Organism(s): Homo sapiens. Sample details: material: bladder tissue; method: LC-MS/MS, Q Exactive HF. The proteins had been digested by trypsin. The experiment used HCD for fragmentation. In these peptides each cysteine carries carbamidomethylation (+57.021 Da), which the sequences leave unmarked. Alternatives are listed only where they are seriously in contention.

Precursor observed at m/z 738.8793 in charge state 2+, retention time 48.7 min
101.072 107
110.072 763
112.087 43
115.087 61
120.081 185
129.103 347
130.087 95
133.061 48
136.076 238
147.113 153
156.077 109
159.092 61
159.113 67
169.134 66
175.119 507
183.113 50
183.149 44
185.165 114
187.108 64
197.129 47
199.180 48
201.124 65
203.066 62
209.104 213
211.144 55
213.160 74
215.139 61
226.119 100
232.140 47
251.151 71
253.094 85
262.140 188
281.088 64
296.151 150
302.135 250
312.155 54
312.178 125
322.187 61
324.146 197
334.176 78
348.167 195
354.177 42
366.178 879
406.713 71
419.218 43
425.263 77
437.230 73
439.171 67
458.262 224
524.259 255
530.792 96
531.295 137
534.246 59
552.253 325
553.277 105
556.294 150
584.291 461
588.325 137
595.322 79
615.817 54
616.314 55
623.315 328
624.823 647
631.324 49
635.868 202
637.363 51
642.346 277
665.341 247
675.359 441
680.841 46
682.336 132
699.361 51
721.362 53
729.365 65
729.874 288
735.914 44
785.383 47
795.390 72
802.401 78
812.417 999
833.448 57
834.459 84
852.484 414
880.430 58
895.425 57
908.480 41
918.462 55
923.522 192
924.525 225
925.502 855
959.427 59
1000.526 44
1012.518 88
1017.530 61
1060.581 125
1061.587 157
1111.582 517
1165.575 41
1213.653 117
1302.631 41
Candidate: LDHWIHSYLHR - 0.99
PTMs: none
Molecular formula: C69H97N21O16
Calculated mass: 1475.7422 Da
Precursor error: +1.2 ppm
Cleavages seen: 10 of 10
Source protein: 1-phosphatidylinositol 4,5-bisphosphate phosphodiesterase delta-3 (PLCD3, Q8N3E9)
Protein positions: 183-193
Precursor neutral mass: 1475.744 Da
Assignments: 812.417: y6+, 366.178: b3+, 925.502: y7+, 110.072: imm(H), 624.823: y9++, 1111.582: y8+, 175.119: y1+, 675.359: y5+, 552.253: b4+, 729.874: parent-H2O++, 524.259: a4+, 665.341: b5+, 136.076: imm(Y), 324.146: int HW, 348.167: b3-H2O+, 556.294: y8++, 296.151: int HW-CO, 588.325: y4+, 682.336: y10++, 312.178: y2+, 253.094: int DH, 802.401: b6+, 425.263: y3+, 437.230: int HWI, 795.390: y6-NH3+, 406.713: y6++, 251.151: int IH, 439.171: int DHW, 201.124: a2+, 159.092: imm(W), 534.246: b4-H2O+, 616.314: y9-NH3++, 615.817: y9-H2O++, 112.087: imm(R-NH3), 908.480: y7-NH3+, 1302.631: b10+, 1165.575: b9+